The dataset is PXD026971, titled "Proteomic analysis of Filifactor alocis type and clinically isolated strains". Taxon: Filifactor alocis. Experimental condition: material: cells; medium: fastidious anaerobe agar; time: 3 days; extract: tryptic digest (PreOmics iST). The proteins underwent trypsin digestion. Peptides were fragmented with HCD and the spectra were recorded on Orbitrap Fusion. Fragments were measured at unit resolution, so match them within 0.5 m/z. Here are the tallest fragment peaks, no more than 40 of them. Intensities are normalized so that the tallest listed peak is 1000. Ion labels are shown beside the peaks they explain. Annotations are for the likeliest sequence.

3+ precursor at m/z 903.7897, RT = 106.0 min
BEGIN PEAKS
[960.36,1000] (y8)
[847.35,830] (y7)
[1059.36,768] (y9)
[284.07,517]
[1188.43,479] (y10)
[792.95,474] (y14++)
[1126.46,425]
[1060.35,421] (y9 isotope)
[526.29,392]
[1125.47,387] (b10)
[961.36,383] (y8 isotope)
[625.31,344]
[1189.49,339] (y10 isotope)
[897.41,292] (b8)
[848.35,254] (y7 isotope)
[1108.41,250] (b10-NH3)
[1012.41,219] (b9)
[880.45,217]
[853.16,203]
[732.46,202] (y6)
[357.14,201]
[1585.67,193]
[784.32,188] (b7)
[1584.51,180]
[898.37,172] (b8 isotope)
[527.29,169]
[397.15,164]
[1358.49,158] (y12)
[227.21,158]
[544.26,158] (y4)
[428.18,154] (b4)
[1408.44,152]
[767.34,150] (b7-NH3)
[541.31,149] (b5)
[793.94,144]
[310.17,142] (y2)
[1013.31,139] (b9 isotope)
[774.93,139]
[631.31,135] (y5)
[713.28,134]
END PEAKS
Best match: ALNELENIDLPEGLEVIDTSSFYK (0.99)
Mods: none; Theoretical neutral mass: 2708.3433 Da; Precursor mass error: +1.5 ppm; Share of listed intensity explained: 68%; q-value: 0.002; From protein: Cell surface protein (HMPREF0389_01230, D6GSZ3); Neutral mass: 2708.347 Da; Order taken from the database: A1-E4, E6-N7, P11-E12, G13-L14, S21-F22, Y23-K24